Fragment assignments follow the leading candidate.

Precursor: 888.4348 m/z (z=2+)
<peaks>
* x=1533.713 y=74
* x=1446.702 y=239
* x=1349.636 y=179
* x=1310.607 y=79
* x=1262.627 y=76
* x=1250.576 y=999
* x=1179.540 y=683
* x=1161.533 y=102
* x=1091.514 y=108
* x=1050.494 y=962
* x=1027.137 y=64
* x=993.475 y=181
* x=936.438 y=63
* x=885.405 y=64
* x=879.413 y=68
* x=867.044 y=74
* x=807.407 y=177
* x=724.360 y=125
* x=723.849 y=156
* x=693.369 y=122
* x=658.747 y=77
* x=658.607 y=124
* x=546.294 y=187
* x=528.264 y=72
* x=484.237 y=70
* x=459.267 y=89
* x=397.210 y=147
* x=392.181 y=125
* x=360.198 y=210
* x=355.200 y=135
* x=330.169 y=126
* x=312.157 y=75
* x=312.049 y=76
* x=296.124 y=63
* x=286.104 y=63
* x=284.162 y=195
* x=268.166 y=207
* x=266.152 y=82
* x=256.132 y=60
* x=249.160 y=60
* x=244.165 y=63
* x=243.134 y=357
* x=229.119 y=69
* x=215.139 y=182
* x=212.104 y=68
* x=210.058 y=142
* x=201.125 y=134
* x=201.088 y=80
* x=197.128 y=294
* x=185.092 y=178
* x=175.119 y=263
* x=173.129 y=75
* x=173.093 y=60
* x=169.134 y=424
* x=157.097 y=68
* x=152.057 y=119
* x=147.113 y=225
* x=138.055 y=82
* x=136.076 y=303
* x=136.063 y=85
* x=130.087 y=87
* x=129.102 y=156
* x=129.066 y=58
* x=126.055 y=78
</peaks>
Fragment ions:
- y1 +R, 175.12
- y3 +GQ, 360.20
- y4 +V, 459.27
- y5 +S, 546.29
- y6 +F, 693.37
- y7 +N, 807.41
- y8 +E, 936.44
- y9 +G, 993.48
- y10 +G, 1050.49
- y11 +E, 1179.54
- y12 +A, 1250.58
- y13 +V, 1349.64
- y14 +P, 1446.70
- y14(2+), 723.85
- y15 +S, 1533.71
- b2 +LE, 243.13
- b3 +S, 330.17
- y11-H2O, 1161.53
- b3-H2O, 312.16
- a2, 215.14
- prec-H2O(2+), 879.41
- int VG-CO, 129.10
- int VG, 157.10
- int PV-CO, 169.13
- int AE-CO, 173.09
- int SP, 185.09
- int PV, 197.13
- int AE, 201.09
- int SPV-H2O, 266.15
- int PVA, 268.17
- int SPV, 284.16
- int SPVA, 355.20
- int PVAE, 397.21
Candidates:
#1 LESPVAEGGENFSVGQR (high)
Mods: none
Molecular formula: C75H118N22O28
Calculated monoisotopic mass: 1774.8486 Da
Matched intensity: 72%
Backbone bonds with an ion: 14 of 16
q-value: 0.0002
Taxon: Caenorhabditis elegans
Measured neutral mass: 1774.855 Da
Residues the ladder does not order: L1-E2, G15-Q16

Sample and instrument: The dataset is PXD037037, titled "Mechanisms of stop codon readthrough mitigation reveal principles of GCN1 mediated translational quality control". Organisms in this study: Caenorhabditis elegans and Homo sapiens. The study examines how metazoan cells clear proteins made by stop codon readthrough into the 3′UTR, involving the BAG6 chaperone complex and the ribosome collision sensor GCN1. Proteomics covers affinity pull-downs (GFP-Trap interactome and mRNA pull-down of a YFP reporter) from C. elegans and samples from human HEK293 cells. Cleaved with trypsin. Mass spectrometer: Q Exactive HF. Fragmentation method: HCD.